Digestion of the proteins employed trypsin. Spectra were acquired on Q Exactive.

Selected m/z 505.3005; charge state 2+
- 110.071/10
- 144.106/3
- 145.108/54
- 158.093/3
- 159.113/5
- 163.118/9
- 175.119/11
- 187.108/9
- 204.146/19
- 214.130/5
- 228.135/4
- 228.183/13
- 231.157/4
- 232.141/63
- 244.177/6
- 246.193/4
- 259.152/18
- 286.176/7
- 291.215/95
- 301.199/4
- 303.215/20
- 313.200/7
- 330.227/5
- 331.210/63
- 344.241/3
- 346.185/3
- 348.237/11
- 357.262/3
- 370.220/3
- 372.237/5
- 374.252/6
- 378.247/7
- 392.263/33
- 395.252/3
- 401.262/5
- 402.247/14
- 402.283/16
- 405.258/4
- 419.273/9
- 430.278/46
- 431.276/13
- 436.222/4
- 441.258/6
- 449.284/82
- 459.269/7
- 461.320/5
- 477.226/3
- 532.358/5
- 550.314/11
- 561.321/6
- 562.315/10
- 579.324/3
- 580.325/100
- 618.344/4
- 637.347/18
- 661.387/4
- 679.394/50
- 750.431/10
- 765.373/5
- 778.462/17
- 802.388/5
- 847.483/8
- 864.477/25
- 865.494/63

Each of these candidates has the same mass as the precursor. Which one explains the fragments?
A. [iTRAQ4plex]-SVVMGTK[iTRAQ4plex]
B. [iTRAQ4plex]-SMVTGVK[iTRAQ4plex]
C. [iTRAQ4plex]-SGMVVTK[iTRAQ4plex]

Option A, [iTRAQ4plex]-SVVMGTK[iTRAQ4plex].

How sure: secure
Assignments: 145.108 is cleaved tag, 204.146 is a1, 232.141 is b1, 291.215 is y1, 303.215 is a2, 313.200 is b2-H2O, 331.210 is b2, 374.252 is y2-H2O, 392.263 is y2, 402.283 is a3, 430.278 is b3, 431.276 is y3-H2O, 449.284 is y3, 561.321 is b4, 562.315 is y4-H2O, 580.325 is y4, 618.344 is b5, 661.387 is y5-H2O, 679.394 is y5, 778.462 is y6